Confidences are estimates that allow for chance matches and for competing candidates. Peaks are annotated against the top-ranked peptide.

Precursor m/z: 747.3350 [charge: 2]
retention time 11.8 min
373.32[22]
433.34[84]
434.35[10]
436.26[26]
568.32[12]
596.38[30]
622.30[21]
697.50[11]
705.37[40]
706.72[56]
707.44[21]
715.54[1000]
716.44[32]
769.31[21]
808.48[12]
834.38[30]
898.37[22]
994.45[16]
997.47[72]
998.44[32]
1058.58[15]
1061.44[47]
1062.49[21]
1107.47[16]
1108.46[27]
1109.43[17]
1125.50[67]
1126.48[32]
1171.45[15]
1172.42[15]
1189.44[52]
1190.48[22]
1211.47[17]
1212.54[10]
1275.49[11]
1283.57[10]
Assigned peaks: 436.26 is y3 +C(cam)TR; 622.30 is y5 +GE; 769.31 is y6 +M(ox); 898.37 is y7 +E; 1061.44 is y8 +Y; 433.34 is b1 +(itraq8)-Q; 596.38 is b2 +Y; 1058.58 is b6; 707.44 is b3-H2O; 434.35 is b1 M+1; 1062.49 is y8 M+1
Proposed sequence: (itraq8)-QYEM(ox)GEC(cam)TR (high)
Mods: an iTRAQ 8-plex tag on the N-terminus, oxidation on M4 and carbamidomethylation on C7; Formula: C53[13C]7H96N17[15N]O22S2; Monoisotopic mass: 1492.6593 Da; Share of listed intensity explained: 16%; Bond coverage: 5 of 8; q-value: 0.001; Precursor neutral mass: 1492.655 Da; Residues whose order the peaks leave open: G5-E6, C7-R9

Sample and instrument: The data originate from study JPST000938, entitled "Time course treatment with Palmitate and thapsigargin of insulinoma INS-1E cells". In terms of species, the sample is from Rattus rattus. Sample conditions: material: INS-1E insulinoma cells; strain: INS-1E. enzyme=trypsin. Recorded with CID fragmentation (instrument: LTQ Orbitrap Velos). Fragments were measured at unit resolution, so match them within 0.5 m/z.